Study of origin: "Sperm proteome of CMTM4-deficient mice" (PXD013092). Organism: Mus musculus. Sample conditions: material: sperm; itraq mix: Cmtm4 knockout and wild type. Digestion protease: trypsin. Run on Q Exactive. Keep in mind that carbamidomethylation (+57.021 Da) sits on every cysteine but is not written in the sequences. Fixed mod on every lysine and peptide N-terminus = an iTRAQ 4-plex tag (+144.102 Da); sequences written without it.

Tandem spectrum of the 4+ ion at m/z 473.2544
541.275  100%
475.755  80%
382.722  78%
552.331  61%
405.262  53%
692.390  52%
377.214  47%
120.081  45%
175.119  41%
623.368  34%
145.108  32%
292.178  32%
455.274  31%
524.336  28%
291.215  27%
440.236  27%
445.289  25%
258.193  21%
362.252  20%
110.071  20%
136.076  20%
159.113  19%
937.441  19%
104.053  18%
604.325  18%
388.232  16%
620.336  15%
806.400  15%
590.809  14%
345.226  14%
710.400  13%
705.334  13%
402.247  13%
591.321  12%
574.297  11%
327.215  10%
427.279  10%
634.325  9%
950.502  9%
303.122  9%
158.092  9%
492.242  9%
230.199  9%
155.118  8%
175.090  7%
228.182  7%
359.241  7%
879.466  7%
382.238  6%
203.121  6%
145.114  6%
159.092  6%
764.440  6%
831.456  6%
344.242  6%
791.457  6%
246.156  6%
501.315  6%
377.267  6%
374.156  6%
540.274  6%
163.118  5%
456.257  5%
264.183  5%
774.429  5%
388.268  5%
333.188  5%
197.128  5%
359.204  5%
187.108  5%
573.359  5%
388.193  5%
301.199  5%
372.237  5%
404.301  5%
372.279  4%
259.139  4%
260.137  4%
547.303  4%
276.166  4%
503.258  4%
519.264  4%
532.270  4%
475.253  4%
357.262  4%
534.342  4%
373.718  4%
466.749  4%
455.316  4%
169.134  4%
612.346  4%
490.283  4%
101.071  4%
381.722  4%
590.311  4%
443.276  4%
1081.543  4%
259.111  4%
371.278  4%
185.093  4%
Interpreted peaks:
- y(1) +R, 175.119
- y(2) +T, 276.166
- y(3) +T, 377.214
- y(4) +D, 492.242
- y(5) +K, 764.440
- y(5)²⁺, 382.722
- y(6) +D, 879.466
- y(6)²⁺, 440.236
- y(7) +A, 950.502
- y(7)²⁺, 475.755
- y(8) +M, 1081.543
- y(8)²⁺, 541.275
- y(9)²⁺ +V, 590.809
- y(10)²⁺ +S, 634.325
- b(1) +F, 292.178
- b(2) +L, 405.262
- b(3) +F, 552.331
- b(4) +A, 623.368
- b(5) +S, 710.400
- y(1)-NH3, 158.092
- y(2)-NH3, 259.139
- y(3)-H2O, 359.204
- y(5)-H2O²⁺, 373.718
- y(7)-H2O²⁺, 466.749
- y(8)-H2O²⁺, 532.270
- b(5)-H2O, 692.390
- b(6)-H2O, 791.457
- a(1), 264.183
- a(2), 377.267
- a(3), 524.336
- int(SV-CO), 159.113
- int(SV), 187.108
- int(DK), 388.232
- int(DKD), 503.258
- int(ADKD), 574.297
- int(MADK), 590.311
- imm(M), 104.053
- imm(F), 120.081
- intact tag, 145.108
Rank 1: FLFASVMADKDTTR
Probability: 99%
Molecular formula: C79[13C]6H136N20[15N]2O24S
Monoisotopic mass: 1888.9961 Da
Mass error: -4.0 ppm
Cleavages seen: 13 of 13
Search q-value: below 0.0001
Organism: Mus musculus
Observed mass: 1888.988 Da